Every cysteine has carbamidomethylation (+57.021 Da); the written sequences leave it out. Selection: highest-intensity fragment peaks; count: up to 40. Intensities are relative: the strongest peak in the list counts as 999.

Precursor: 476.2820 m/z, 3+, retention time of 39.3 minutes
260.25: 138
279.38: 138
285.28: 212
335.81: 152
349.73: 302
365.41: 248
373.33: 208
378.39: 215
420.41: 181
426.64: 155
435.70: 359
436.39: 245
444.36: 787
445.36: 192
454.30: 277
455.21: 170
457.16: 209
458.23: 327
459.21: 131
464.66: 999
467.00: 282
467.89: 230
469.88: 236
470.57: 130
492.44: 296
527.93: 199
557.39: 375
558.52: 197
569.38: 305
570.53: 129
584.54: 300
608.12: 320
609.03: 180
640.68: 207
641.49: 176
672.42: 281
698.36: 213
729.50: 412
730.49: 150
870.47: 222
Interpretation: IRALDEGDIALLK
Conf.: 99%
PTMs: none
Chemical formula: C63H111N17O20
Calculated monoisotopic mass: 1425.8191 Da
Mass error: +3.5 ppm
Intensity explained: 58%
Order not shown by the fragments: I1-L4, L12-K13
What each peak is: 260.25 = y2; 279.38 = y5++; 285.28 = b5++; 349.73 = b6++; 365.41 = y7++; 373.33 = y3; 378.39 = b7++; 435.70 = b8++; 444.36 = y4; 445.36 = y4 isotope; 454.30 = b4; 470.57 = precursor-H2O+++; 492.44 = b9++; 527.93 = b10++; 557.39 = y5; 569.38 = b5; 570.53 = b5 isotope; 584.54 = b11++; 672.42 = y6; 698.36 = b6; 729.50 = y7; 730.49 = y7 isotope; 870.47 = b8

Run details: Synthetic tryptic peptides representing human proteins were made in pools of about 1,000 peptides and measured by LC-MS/MS. Runs differ by peptide pool and by fragmentation method (HCD, CID, ETD, EThCD), to build a spectral library for deep-learning spectrum prediction. Recorded for this sample: run type: standard; material: synthetic tryptic peptide pool. Fragmentation was carried out by CID, with Orbitrap Fusion ETD as the instrument. MS2 resolution: low (0.5 m/z tolerance). These are synthetic peptides, not a digest.